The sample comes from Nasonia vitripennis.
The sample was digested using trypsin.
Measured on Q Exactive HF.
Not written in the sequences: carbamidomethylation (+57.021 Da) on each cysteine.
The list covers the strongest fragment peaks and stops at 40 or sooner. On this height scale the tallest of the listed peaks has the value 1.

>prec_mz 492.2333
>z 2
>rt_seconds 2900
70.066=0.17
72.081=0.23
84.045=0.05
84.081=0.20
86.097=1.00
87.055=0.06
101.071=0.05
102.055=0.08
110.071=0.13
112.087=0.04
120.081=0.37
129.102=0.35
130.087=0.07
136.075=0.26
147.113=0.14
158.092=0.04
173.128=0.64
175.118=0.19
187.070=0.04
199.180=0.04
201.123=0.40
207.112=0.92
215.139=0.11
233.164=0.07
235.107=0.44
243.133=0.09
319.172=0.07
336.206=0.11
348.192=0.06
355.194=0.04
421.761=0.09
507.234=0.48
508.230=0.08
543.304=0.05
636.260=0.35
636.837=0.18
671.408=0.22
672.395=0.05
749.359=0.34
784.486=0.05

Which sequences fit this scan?
SFLEGMGSR
Posterior probability: 99%
Alternative assignments: none in contention

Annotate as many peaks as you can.
ion	m/z
E-H2O immonium	84.045
L/I immonium	86.097
E immonium	102.055
R-NH3 immonium	112.087
F immonium	120.081
y1-NH3	158.092
y1	175.118
int EG	187.070
a2	207.112
int LE-CO	215.139
b2	235.107
int LE	243.133
y3	319.172
b3	348.192
y5	507.234
y7	749.359

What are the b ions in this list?
b2 and b3.

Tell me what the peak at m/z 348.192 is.
m/z 348.192 is assigned as b3, that is, the first 3 residues (SFL), charge 1+.

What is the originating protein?
3-hydroxyisobutyrate dehydrogenase (A0A7M7QHM4), residues 172 to 180; number of other genes with the same peptide: 1.

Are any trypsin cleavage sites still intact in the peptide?
Missed cleavages: none.